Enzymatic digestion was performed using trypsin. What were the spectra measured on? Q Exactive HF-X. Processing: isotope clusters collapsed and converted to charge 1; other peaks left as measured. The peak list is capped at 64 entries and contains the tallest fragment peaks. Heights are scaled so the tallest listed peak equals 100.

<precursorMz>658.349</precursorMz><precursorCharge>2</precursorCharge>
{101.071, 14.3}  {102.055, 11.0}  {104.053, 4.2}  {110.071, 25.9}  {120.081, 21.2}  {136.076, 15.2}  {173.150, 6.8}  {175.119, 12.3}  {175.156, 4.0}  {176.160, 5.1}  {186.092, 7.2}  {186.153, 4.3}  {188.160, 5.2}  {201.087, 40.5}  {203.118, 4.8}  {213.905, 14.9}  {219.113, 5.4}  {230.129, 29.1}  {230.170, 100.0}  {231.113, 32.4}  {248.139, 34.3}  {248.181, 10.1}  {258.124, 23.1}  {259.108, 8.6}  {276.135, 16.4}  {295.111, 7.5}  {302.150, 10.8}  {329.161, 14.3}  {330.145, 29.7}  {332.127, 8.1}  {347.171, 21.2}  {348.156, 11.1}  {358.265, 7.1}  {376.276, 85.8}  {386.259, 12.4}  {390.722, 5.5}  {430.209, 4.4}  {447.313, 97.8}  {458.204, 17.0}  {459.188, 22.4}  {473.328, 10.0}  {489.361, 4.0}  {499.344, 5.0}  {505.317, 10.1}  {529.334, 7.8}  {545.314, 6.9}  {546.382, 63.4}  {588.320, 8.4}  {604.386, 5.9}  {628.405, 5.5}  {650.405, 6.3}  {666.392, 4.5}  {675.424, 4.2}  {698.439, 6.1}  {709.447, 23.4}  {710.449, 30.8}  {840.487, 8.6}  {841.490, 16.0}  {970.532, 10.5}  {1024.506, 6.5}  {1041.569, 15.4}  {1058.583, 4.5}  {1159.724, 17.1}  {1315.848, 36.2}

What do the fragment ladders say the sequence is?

Precursor m/z 658.349 at 2+ works out to 1314.683 Da neutral mass.

y ladder (C-terminus first), start = water + proton (19.018):
y1 376.276: +357.258 = K(+229.16)
y2 447.313: +71.037 = A
y3 546.382: +99.069 = V
y4 709.447: +163.065 = Y
y5 840.487: +131.040 = M
Remainder from the last y ion to MH+: 475.20 = a stretch of undetermined residues

From the N-terminus, the b series, with one proton (1.007) as its origin:
b2 276.135: +275.128 = a mass that would fit F + Q
b3 347.171: +71.036 = A

From b 347.171, y 840.487 and the neutral mass: 129.04 = E

Result: [gap 275.128]AEMYVAK[TMT6plex], incomplete where a mass is shown.

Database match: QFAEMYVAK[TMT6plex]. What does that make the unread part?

QF weighs 275.127, for the gap of 275.128.
The peptide's calculated mass is 1314.684 Da.

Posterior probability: 0.99
Peak identities:
376.28 y(1)
447.31 y(2)
546.38 y(3)
709.45 y(4)
840.49 y(5)
276.14 b(2)
347.17 b(3)
358.27 y(1)-H2O
258.12 b(2)-H2O
259.11 b(2)-NH3
329.16 b(3)-H2O
330.15 b(3)-NH3
458.20 b(4)-H2O
459.19 b(4)-NH3
101.07 a(1)
248.14 a(2)
201.09 int AE
219.11 int FA
295.11 int MY
332.13 int AEM
348.16 int FAE
102.06 imm. E
104.05 imm. M
120.08 imm. F
136.08 imm. Y
230.17 intact tag